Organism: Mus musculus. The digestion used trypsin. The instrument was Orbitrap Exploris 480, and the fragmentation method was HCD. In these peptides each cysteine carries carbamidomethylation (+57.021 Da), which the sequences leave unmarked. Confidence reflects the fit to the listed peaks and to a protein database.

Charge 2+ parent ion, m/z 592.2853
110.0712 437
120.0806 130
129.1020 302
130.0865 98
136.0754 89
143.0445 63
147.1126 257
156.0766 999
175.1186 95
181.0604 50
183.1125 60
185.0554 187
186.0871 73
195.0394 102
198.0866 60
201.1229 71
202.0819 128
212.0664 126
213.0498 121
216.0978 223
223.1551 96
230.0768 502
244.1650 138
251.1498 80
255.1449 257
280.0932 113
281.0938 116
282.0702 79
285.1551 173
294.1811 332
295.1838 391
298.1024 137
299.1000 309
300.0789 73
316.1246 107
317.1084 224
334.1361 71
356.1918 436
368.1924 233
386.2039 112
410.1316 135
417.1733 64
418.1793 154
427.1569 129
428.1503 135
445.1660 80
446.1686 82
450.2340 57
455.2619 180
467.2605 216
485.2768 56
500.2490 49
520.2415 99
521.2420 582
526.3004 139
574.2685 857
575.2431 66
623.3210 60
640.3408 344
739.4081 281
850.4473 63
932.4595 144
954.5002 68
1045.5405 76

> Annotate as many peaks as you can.
y1 +H (156.0766) | y2 +V (255.1449) | y3 +T (356.1918) | y4 +V (455.2619) | y5 +A (526.3004) | y6 +N (640.3408) | y7 +V (739.4081) | y9 +SQ (954.5002) | b2 +DN (230.0768) | b3 +S (317.1084) | b4 +Q (445.1660) | y8-NH3 (850.4473) | b2-H2O (212.0664) | b2-NH3 (213.0498) | b3-H2O (299.1000) | b3-NH3 (300.0789) | b4-H2O (427.1569) | a2 (202.0819) | a4 (417.1733) | internal-VT-H2O (183.1125) | internal-NA (186.0871) | internal-SQ-H2O (198.0866) | internal-VT (201.1229) | internal-SQ (216.0978) | internal-VNA (285.1551) | internal-NAVT (386.2039) | immonium H (110.0712)

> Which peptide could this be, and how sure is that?
DNSQVNAVTVH
Assignment confidence: 0.99

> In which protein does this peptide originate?
Caveolae-associated protein 2 (Cavin2, Q63918), residues 49 to 59.

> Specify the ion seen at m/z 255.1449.
m/z 255.1449 is labelled y2, which refers to the last 2 residues (VH), charge 1+.